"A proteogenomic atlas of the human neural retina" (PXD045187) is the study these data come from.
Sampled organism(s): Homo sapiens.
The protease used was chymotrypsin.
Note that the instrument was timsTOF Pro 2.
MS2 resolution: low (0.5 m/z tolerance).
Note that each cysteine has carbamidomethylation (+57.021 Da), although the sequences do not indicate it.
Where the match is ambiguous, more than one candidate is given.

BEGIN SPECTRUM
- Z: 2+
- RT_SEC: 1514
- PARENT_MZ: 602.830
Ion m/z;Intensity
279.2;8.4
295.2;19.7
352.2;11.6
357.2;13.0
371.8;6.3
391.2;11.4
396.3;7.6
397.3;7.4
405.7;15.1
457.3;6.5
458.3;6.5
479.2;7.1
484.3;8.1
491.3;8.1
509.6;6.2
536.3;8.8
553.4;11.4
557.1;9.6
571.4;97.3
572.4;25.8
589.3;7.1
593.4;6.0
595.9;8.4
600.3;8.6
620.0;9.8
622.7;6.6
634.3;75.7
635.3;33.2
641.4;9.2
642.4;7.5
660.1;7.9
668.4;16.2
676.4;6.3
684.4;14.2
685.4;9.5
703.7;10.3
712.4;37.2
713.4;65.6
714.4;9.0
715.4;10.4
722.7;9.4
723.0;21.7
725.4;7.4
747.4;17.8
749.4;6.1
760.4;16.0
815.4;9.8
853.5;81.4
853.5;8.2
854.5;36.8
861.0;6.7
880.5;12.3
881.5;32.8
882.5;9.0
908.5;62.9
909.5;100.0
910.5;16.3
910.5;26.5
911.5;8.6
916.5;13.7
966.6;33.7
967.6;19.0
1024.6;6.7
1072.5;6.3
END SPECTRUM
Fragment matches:
y3 +LGY	352.2
y6 +PGQ	634.3
y7 +L	747.4
b4	458.3
b5 +L	571.4
b6 +P	668.4
b7 +G	725.4
b8 +Q	853.5
b9 +L	966.6
b5-H2O	553.4
b5 13C	572.4
y6 13C	635.3
b9 13C	967.6
Candidate: KTEVLPGQLGY, probability 0.99
PTMs: none
Calculated mass: 1203.6499 Da
Share of listed intensity explained: 36%
Cleavages seen: 6 of 10
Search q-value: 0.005
Organism: Homo sapiens
Residues the ladder does not order: K1-V4, G10-Y11